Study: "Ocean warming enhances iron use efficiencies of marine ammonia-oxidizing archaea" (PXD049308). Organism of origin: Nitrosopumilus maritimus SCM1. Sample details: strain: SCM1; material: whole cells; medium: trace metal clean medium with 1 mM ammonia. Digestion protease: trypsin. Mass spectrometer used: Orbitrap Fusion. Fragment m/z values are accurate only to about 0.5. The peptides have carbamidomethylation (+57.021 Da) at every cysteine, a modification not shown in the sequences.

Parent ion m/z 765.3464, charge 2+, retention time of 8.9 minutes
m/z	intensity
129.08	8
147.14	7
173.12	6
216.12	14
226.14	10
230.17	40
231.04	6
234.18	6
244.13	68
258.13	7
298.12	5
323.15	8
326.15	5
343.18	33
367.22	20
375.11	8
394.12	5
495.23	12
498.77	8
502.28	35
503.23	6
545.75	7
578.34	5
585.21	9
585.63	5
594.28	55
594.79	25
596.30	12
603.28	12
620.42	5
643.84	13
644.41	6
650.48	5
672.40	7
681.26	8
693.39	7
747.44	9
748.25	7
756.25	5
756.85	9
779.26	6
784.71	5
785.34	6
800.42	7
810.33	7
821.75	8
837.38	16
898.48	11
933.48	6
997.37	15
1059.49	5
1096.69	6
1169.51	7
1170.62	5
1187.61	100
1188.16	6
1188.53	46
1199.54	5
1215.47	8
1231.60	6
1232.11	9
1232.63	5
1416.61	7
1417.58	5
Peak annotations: y1 +K = 147.14, y2 +S = 234.18, y3 +C = 394.12, y4 +T = 495.23, y5 +W = 681.26, y9++ = 545.75, y10 +P = 1187.61, y10++ = 594.28, y11++ +V = 643.84, b2 +NE = 244.13, b3 +V = 343.18, y1-H2O = 129.08, y6-H2O = 800.42, y10-H2O = 1169.51, y10-H2O++ = 585.21, b2-H2O = 226.14, b3-NH3 = 326.15, a2 = 216.12
Proposed sequence: NEVPGTNHWTCSK
Reliability: high
Modified residues: only the fixed ones | Formula: C64H96N20O22S | Theoretical neutral mass: 1528.6729 Da | Precursor error: +3.5 ppm | Bond coverage: 8 of 12 | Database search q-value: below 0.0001 | Protein match: DNA polymerase (Nmar_0948, A9A2D3) | Protein positions: 520-532 | Organism: Nitrosopumilus maritimus | Neutral mass: 1528.678 Da